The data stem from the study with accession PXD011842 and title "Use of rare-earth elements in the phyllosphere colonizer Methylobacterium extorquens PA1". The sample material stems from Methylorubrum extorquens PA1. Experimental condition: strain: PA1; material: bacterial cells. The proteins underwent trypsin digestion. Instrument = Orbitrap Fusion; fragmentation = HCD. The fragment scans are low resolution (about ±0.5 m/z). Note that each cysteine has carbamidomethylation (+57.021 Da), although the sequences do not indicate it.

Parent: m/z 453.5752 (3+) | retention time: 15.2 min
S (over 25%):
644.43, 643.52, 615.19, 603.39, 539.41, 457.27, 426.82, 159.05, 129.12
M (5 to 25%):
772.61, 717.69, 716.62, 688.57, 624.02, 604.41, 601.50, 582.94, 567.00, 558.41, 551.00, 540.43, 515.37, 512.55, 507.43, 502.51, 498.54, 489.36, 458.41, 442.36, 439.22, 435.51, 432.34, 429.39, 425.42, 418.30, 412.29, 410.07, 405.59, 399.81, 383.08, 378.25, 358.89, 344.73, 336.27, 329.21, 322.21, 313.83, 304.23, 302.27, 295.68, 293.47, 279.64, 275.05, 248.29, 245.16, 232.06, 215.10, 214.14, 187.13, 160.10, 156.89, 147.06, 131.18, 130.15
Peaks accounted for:
y1: 147.06
y4: 457.27
y5: 643.52
y5++: 322.21
b2: 304.23
b4: 489.36
b5: 603.39
b5++: 302.27
b6++: 358.89
b9++: 558.41
a1 or y1-H2O: 129.12
immonium W: 159.05
y4 isotope: 458.41
b5 isotope: 604.41
y5 isotope: 644.43
Hits:
  RM[+15.9949]GQNIWGRPK | 99%
Modifications: oxidation on M2
Chemical formula: C58H95N21O15S
Error: +0.0 ppm
Share of listed intensity explained: 44%
Bond coverage: 7 of 10
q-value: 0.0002
Protein: Small ribosomal subunit protein uS4 (rpsD, A9W966)
Taxon: Methylorubrum extorquens
Precursor neutral mass: 1357.704 Da
Stretches of unproven order: R1-M2, G3-Q4, G8-R9